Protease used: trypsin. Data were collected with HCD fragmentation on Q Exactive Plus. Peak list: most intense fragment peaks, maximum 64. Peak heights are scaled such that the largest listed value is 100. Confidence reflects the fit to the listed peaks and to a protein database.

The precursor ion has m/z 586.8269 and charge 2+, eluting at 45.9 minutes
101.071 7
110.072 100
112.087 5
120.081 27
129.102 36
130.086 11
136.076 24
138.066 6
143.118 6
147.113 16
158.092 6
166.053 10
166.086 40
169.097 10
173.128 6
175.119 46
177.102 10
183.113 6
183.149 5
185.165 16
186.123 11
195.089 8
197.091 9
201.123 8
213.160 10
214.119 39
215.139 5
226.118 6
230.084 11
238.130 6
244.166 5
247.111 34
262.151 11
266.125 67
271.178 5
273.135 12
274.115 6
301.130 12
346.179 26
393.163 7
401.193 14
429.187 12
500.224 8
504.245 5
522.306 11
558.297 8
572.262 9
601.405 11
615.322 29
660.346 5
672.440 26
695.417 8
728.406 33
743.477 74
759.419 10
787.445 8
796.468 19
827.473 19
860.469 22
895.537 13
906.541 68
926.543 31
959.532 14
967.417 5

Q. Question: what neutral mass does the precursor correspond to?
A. 1171.639 Da, the result of (m/z minus 1.00728) times 2.

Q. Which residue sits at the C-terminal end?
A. Arginine, symbol R.

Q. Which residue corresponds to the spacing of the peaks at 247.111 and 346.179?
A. Gap 99.068: valine (V), residue mass 99.068.

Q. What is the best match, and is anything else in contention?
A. VM(+15.99)VVLGPQTGR, 0.99

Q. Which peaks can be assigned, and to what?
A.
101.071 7 immonium Q
110.072 100 none
112.087 5 immonium R-NH3
120.081 27 none
129.102 36 none
130.086 11 none
136.076 24 none
138.066 6 none
143.118 6 none
147.113 16 none
158.092 6 y1-NH3
166.053 10 none
166.086 40 none
169.097 10 none
173.128 6 none
175.119 46 y1
177.102 10 none
183.113 6 b2-CH4SO
183.149 5 none
185.165 16 none
186.123 11 none
195.089 8 none
197.091 9 none
201.123 8 none
213.160 10 none
214.119 39 none
215.139 5 none
226.118 6 none
230.084 11 none
238.130 6 none
244.166 5 none
247.111 34 b2
262.151 11 none
266.125 67 none
271.178 5 none
273.135 12 none
274.115 6 none
301.130 12 none
346.179 26 b3
393.163 7 none
401.193 14 none
429.187 12 none
500.224 8 none
504.245 5 none
522.306 11 none
558.297 8 y5
572.262 9 none
601.405 11 none
615.322 29 y6
660.346 5 none
672.440 26 none
695.417 8 none
728.406 33 y7
743.477 74 none
759.419 10 none
787.445 8 none
796.468 19 none
827.473 19 y8
860.469 22 none
895.537 13 none
906.541 68 none
926.543 31 y9
959.532 14 none
967.417 5 none